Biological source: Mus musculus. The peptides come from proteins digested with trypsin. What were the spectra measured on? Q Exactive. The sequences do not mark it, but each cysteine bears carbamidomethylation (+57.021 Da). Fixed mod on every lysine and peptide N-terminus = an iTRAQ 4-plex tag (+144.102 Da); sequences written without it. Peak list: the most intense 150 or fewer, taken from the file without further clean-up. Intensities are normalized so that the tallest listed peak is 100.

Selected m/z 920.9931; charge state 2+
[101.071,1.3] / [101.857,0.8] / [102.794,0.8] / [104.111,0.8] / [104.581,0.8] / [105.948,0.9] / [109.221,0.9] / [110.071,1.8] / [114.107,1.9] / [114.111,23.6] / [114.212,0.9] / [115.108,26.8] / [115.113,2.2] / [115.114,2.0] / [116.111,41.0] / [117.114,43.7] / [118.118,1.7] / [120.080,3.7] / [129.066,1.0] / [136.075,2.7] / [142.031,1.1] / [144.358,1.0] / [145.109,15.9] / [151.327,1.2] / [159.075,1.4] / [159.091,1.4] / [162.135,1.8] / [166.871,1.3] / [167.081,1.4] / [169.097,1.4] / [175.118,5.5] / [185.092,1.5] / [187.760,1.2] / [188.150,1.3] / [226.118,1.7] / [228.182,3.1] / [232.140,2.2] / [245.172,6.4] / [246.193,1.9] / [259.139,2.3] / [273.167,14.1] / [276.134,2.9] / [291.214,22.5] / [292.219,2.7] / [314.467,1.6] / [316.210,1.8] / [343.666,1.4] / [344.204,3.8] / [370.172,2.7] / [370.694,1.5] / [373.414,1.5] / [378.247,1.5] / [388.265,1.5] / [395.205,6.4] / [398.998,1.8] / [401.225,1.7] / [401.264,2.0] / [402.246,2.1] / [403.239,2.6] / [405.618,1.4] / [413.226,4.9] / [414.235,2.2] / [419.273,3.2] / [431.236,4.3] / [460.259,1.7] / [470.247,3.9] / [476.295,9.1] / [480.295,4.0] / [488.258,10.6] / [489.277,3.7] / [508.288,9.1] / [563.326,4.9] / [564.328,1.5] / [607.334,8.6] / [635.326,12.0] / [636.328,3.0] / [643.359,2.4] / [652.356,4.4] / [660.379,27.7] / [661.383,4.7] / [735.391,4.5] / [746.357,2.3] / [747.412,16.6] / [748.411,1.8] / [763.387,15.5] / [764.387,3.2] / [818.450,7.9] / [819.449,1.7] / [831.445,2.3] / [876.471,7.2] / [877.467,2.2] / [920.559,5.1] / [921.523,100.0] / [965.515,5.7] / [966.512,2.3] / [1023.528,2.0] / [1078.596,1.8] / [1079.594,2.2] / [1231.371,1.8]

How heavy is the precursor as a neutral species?
1839.972 Da [(m/z − 1.00728) × 2].

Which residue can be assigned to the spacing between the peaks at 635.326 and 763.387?
For a gap of 128.061, the match is glutamine (Q), with residue mass 128.059.

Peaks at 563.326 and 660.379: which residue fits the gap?
The match is proline (P): gap 97.053, residue mass 97.053.

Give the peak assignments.
y1 at 291.214, y2 at 419.273, y3 at 476.295, y4 at 563.326, y5 at 660.379, y6 at 747.412, y7 at 818.450, y8 at 965.515, y9 at 1078.596, b1 at 273.167, b2 at 344.204, b3 at 431.236, b4 at 488.258, b5 at 635.326, b6 at 763.387, b7 at 876.471, b8 at 1023.528, y2-H2O at 401.264, y2-NH3 at 402.246, y5-NH3 at 643.359, b3-H2O at 413.226, b4-H2O at 470.247, b6-NH3 at 746.357, a1 at 245.172, a2 at 316.210, a3 at 403.239, a5 at 607.334, a6 at 735.391, internal-AS at 159.075, internal-SP-H2O at 167.081, internal-SP at 185.092, internal-FQ at 276.134, internal-PSGQ at 370.172, Imm-Q at 101.071, Imm-F at 120.080, cleaved tag at 145.109, tag reporter at 114.107, tag reporter at 114.111, tag reporter at 115.108, tag reporter at 115.113, tag reporter at 115.114, tag reporter at 116.111, tag reporter at 117.114, tag reporter isotope at 118.118, y1 isotope at 292.219, y4 isotope at 564.328, b5 isotope at 636.328, y5 isotope at 661.383, y6 isotope at 748.411, b6 isotope at 764.387, y7 isotope at 819.449, b7 isotope at 877.467, y8 isotope at 966.512, y9 isotope at 1079.594

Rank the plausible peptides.
QASGFQLFASPSGQK
ID confidence: 0.99

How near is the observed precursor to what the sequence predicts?
The error is -0.3 ppm, given a calculated m/z of 920.9934.

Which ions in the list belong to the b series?
b1, b2, b3, b4, b5, b6, b7 and b8.

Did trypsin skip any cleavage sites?
Zero missed sites.

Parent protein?
Lactotransferrin (Ltf, P08071), residues 300 to 314.